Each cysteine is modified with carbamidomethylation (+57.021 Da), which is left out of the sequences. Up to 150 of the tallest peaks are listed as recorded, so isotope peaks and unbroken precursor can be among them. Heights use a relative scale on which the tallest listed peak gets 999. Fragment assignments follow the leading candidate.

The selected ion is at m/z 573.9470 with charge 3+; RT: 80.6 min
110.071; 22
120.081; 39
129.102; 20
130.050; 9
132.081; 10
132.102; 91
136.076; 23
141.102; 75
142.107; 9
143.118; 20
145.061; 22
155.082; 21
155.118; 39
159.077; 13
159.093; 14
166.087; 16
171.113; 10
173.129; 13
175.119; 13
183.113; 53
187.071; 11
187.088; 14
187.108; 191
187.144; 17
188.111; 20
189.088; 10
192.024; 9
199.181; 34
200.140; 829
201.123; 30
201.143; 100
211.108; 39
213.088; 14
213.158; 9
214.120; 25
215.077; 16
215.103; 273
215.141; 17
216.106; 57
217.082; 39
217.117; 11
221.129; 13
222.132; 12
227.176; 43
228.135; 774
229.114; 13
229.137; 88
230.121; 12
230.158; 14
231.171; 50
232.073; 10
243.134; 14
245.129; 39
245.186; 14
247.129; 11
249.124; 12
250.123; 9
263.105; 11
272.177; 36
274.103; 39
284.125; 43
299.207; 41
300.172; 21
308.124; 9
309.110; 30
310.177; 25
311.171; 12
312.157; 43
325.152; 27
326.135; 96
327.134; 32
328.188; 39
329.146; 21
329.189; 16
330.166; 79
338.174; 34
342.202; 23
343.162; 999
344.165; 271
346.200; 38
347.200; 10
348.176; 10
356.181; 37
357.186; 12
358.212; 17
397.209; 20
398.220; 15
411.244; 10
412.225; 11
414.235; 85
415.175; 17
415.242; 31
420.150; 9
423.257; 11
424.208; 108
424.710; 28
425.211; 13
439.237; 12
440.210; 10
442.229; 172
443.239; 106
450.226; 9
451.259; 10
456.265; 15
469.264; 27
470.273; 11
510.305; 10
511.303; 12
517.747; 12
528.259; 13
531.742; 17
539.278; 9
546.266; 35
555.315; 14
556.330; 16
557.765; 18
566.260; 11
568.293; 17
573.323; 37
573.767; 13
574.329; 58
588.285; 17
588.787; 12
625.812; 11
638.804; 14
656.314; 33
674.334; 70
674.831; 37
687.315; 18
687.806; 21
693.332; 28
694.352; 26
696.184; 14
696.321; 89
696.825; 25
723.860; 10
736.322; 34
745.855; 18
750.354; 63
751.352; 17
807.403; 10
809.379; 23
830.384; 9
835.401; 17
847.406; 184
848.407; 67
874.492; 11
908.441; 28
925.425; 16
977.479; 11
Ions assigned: 175.119 y1 | 566.260 y4 | 694.352 y5 | 809.379 y6 | 908.441 y7 | 568.293 y9^2+ | 625.812 y10^2+ | 674.334 y11^2+ | 723.860 y12^2+ | 145.061 b2 | 274.103 b3 | 120.081 imm F | 674.831 y11^2+ iso1
First choice: SGEVPDNIVDKFEDR
Conf.: 90%
Modifications: none; Chemical formula: C73H114N20O28; Intensity explained: 5%; Bonds covered: 10 of 14; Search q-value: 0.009; Source protein: Complement component 8, gamma polypeptide (c8g, Q6P5J2); Position in protein: 165-179

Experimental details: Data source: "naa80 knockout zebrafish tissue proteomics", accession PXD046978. The biological material was derived from Danio rerio. The sample: material: gut; genotype: wild type. Cleavage enzyme: trypsin. These are HCD spectra acquired on Orbitrap Exploris 480.